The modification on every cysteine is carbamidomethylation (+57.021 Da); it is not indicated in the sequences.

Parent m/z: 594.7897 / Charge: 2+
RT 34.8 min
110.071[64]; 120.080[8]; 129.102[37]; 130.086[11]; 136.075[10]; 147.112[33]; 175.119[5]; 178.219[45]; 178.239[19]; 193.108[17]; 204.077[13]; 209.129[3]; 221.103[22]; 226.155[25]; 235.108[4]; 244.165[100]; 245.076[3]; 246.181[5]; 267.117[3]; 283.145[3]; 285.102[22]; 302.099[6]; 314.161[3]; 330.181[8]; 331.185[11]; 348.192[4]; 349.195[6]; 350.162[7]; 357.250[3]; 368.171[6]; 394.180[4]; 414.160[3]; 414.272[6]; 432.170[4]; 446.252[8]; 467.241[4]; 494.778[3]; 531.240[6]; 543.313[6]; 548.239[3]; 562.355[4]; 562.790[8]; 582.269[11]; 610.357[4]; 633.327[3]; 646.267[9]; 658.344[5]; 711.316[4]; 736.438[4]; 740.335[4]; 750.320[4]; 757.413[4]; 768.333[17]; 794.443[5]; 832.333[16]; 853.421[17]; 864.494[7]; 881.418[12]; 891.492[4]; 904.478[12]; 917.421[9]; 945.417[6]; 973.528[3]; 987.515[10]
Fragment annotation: 147.11 [y1]; 244.17 [y2]; 357.25 [y3]; 414.27 [y4]; 543.31 [y5]; 658.34 [y6]; 757.41 [y7]; 904.48 [y8]; 285.10 [b2]; 432.17 [b3]; 531.24 [b4]; 646.27 [b5]; 832.33 [b7]; 945.42 [b8]; 129.10 [y1-H2O]; 130.09 [y1-NH3]; 226.16 [y2-H2O]; 987.52 [y9-CH4SO]; 221.10 [b2-CH4SO]; 368.17 [b3-CH4SO]; 414.16 [b3-H2O]; 467.24 [b4-CH4SO]; 582.27 [b5-CH4SO]; 711.32 [b6-CH4SO]; 768.33 [b7-CH4SO]; 881.42 [b8-CH4SO]; 917.42 [a8]; 562.79 [precursor-CH4SO^2]; 245.08 [int(DE)]; 302.10 [int(DEG)]; 394.18 [int(M[Oxidation]FV)]; 110.07 [immonium H]; 120.08 [immonium F]
Putative peptide: HM[Oxidation]FVDEGLPK
Confidence: 0.99
PTMs: oxidation on M2
Formula: C53H81N13O16S
Theoretical neutral mass: 1187.5645 Da
Explained intensity: 67%
Bond coverage: 8 of 9
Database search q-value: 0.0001
Precursor neutral mass: 1187.565 Da
Order not shown by the fragments: H1-M2

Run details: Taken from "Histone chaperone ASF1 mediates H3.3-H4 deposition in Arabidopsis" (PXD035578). Sampled organism(s): Arabidopsis thaliana. Sample conditions: strain: Col-0; method: IP-MS, 140 min gradient, Orbitrap. The enzyme used for digestion was trypsin. Acquired with HCD fragmentation.